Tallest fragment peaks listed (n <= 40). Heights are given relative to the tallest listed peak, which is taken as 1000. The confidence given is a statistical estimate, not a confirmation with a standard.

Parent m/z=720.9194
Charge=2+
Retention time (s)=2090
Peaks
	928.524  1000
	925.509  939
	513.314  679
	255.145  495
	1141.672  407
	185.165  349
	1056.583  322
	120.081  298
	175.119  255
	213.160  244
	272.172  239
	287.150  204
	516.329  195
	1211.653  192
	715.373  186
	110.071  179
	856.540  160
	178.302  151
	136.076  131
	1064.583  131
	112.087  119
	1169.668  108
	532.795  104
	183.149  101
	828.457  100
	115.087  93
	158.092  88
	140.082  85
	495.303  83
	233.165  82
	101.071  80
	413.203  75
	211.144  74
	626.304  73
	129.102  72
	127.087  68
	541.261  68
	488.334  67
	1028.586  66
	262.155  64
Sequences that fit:
- VLFRPISDQLPR [almost certain]
Elemental formula: C66H109N19O17
Calculated monoisotopic mass: 1439.8249 Da
Precursor mass error: -0.4 ppm
Bonds covered: 8 of 11
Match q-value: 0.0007
Annotated peaks: 101.071: imm(Q), 112.087: imm(R-NH3), 120.081: imm(F), 158.092: y(1)-NH3, 175.119: y(1), 183.149: PI-CO internal, 185.165: a(2), 211.144: PI internal, 213.160: b(2), 255.145: y(2)-NH3, 272.172: y(2), 413.203: PISD internal, 488.334: a(4), 495.303: y(4)-H2O, 513.314: y(4), 516.329: b(4), 532.795: y(9)-NH3^2, 541.261: PISDQ internal, 715.373: y(6), 828.457: y(7), 925.509: y(8), 928.524: b(8), 1028.586: a(9), 1056.583: b(9), 1064.583: y(9)-NH3, 1141.672: a(10), 1169.668: b(10), 1211.653: y(10)-NH3

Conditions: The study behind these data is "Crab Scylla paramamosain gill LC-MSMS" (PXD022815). This sample is of Scylla paramamosain origin. Label-free proteomics of mud crab gills to study responses to low (5 ppt) and high (33 ppt) salinity compared with 25 ppt control, after 6 hours and 10 days of exposure. Three individuals per group were sampled. The digest was prepared with trypsin. Fragmentation by HCD; spectra measured on Orbitrap Fusion Lumos.